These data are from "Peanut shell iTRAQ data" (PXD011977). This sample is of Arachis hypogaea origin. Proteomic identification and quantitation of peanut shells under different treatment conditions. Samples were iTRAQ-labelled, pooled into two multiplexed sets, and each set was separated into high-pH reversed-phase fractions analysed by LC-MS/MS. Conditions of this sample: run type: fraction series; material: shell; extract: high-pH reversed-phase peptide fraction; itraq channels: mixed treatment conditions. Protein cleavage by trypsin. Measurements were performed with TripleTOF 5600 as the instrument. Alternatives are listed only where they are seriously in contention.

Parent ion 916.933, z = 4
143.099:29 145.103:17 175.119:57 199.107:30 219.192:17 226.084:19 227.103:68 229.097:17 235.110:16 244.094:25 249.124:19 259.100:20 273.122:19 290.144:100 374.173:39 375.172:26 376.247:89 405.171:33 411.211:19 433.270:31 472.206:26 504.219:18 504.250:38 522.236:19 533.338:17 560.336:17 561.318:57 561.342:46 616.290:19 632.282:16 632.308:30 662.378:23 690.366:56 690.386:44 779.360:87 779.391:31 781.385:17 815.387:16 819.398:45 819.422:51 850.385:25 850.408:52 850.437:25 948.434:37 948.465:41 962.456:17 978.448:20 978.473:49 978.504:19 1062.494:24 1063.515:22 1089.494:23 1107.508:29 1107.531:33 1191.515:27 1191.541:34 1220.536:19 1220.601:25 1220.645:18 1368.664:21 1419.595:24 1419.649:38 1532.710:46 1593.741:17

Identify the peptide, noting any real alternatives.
{"(+304.21)-AGQEEENEGGNIFSGFTPEFLEQAFQVDDR": 0.99}

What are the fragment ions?
290.144 (y2), 376.247 (b1), 779.360 (y6), 227.103 (int PE), 175.119 (y1), 690.366 (b4), 850.408 (y7), 819.422 (b5), 978.473 (y8), 1532.710 (b12), 948.465 (b6), 374.173 (int PEF), 504.250 (y4), 1419.649 (b11), 1191.541 (b8), 405.171 (y3), 433.270 (b2), 632.308 (y5), 199.107 (int TP), 1107.508 (y9), 244.094 (int EN), 1220.601 (y10), 1062.494 (b7), 1089.494 (y9-H2O), 662.378 (a4), 249.124 (int FT), 226.084 (int EN-H2O), 273.122 (y2-NH3), 533.338 (a3), 1593.741 (y13), 235.110 (int FS)

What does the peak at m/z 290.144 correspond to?
m/z 290.144 is y2: the last 2 residues (DR), charge 1+.

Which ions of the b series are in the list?
b1, b2, b4, b5, b6, b7, b8, b11 and b12.

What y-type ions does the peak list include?
y1, y2, y3, y4, y5, y6, y7, y8, y9, y10 and y13.

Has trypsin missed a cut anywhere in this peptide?
No, none.